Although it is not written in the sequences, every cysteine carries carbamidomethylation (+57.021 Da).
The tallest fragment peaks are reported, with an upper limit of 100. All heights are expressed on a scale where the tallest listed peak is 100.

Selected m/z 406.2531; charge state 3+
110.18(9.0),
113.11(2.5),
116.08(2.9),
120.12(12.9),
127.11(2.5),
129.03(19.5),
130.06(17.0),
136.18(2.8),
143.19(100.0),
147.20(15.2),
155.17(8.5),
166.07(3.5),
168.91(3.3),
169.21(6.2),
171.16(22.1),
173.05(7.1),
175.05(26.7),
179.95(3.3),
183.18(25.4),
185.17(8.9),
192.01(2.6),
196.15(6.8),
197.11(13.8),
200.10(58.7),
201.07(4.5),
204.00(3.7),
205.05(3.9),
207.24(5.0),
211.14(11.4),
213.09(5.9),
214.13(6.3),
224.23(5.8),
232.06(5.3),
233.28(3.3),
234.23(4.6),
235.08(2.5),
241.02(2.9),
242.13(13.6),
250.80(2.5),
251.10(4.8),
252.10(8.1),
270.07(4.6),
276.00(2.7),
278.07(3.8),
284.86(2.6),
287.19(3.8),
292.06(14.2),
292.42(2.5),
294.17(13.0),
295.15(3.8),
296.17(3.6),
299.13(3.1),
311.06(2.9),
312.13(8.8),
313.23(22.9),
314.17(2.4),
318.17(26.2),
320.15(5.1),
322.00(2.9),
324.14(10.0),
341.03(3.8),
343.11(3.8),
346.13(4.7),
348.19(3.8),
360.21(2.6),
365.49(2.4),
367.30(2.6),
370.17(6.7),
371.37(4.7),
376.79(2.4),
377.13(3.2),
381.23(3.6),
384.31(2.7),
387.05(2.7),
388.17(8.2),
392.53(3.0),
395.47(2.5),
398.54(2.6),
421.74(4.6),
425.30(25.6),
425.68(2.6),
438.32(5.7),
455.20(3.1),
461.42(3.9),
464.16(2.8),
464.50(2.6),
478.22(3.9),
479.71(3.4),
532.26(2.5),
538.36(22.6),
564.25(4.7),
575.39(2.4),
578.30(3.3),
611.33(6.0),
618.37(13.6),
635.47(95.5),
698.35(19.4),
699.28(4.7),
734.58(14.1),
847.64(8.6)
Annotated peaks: [(175.05, "y1"), (312.13, "y2"), (425.30, "y3"), (538.36, "y4"), (635.47, "y5"), (318.17, "y5++"), (734.58, "y6"), (847.64, "y7"), (171.16, "b2"), (242.13, "b3"), (370.17, "b4"), (292.06, "b6++"), (294.17, "y2-H2O"), (618.37, "y5-NH3"), (143.19, "a2"), (110.18, "Imm-H")]
Interpretation: GLAQLVPLLHR (0.99)
Modifications: none | Molecular formula: C56H97N17O13 | Share of listed intensity explained: 45% | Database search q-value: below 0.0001

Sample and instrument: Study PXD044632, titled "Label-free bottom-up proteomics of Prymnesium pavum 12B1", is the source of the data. The sample material stems from Prymnesium parvum. Cleaved with trypsin. Recorded with HCD fragmentation (instrument: Orbitrap Fusion). MS2 resolution: low (0.5 m/z tolerance).